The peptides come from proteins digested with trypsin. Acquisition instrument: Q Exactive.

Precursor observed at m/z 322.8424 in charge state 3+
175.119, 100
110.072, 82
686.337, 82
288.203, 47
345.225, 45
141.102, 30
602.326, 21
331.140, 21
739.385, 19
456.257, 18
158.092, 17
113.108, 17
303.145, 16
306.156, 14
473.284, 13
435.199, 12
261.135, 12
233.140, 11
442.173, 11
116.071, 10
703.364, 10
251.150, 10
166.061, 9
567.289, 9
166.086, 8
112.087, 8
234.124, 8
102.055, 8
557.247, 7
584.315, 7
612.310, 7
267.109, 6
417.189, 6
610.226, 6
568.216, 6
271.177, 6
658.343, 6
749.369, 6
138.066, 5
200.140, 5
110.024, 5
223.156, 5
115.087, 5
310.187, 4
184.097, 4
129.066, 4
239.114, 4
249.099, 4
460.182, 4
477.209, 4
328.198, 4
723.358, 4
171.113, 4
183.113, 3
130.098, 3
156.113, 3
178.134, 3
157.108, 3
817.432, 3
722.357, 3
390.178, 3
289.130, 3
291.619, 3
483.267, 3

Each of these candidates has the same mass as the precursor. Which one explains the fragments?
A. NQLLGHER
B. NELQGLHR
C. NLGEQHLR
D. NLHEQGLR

Choose D, NLHEQGLR. Ion matches (b and y): 1 for A, 1 for B, 3 for C and 6 for D.

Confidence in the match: 99%
Peak assignments:
102.055 immonium E
110.072 immonium H
112.087 immonium R-NH3
157.108 y1-H2O+
158.092 y1-NH3+
171.113 internal GL
175.119 y1+
200.140 a2+
223.156 internal LH-CO
239.114 internal HE-CO
249.099 internal HE-H2O
251.150 internal LH
267.109 internal HE
271.177 y2-NH3+
288.203 y2+
328.198 y3-NH3+
345.225 y3+
456.257 y4-NH3+
473.284 y4+
477.209 b4-NH3+
584.315 y5-H2O+
602.326 y5+
722.357 y6-NH3+
739.385 y6+